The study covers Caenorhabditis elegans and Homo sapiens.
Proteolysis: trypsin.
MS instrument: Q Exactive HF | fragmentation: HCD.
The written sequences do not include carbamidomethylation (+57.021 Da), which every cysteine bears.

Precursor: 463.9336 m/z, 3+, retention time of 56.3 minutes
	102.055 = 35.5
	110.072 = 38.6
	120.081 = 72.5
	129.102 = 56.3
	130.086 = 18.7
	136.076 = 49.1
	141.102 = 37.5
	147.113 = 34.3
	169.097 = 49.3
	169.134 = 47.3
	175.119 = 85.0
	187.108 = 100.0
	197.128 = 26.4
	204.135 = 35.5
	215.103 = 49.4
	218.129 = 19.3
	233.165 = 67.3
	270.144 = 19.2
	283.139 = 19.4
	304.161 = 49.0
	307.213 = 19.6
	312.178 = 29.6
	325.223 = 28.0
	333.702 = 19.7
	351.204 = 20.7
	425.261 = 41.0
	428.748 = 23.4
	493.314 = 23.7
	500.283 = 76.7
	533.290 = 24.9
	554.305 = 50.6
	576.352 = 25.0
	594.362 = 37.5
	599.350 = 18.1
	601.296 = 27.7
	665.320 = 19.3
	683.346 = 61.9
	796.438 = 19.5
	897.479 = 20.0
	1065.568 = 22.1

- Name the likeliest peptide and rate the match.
  1) KPVPATLEELHR, probability 0.99

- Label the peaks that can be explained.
  - y1, 175.12
- y2, 312.18
- y3, 425.26
- y4, 554.31
- y5, 683.35
- y6, 796.44
- y7, 897.48
- y9, 1065.57
- y9(2+), 533.29
- b3, 325.22
- b5, 493.31
- b6, 594.36
- b3-H2O, 307.21
- b6-H2O, 576.35
- int(PAT), 270.14
- immonium E, 102.06
- immonium H, 110.07